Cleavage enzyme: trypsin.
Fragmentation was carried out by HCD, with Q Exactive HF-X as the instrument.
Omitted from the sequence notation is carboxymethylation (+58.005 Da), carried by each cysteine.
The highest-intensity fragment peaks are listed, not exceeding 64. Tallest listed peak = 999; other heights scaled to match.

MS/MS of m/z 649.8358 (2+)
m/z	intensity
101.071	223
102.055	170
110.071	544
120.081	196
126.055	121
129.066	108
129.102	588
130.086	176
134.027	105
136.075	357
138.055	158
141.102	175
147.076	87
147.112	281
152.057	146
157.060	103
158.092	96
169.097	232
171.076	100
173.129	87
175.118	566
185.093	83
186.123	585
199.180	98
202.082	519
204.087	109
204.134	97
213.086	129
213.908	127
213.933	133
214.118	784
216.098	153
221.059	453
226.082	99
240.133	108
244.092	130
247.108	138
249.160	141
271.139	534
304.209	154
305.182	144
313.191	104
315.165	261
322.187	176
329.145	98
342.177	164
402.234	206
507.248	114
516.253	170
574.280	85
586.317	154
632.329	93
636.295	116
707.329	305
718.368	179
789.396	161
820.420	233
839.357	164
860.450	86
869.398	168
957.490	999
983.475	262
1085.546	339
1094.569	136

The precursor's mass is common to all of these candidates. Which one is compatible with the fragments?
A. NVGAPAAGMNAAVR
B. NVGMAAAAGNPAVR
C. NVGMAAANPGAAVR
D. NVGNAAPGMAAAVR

(A)
b and y ion matches: 9 for A, 4 for B, 4 for C and 4 for D.

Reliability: very high
Ions assigned:
| m/z | ion |
|---|---|
| 175.118 | y1 |
| 718.368 | y7 |
| 789.396 | y8 |
| 860.450 | y9 |
| 957.490 | y10 |
| 1085.546 | y12 |
| 214.118 | b2 |
| 271.139 | b3 |
| 342.177 | b4 |
| 158.092 | y1-NH3 |
| 186.123 | a2 |
| 240.133 | internal APA |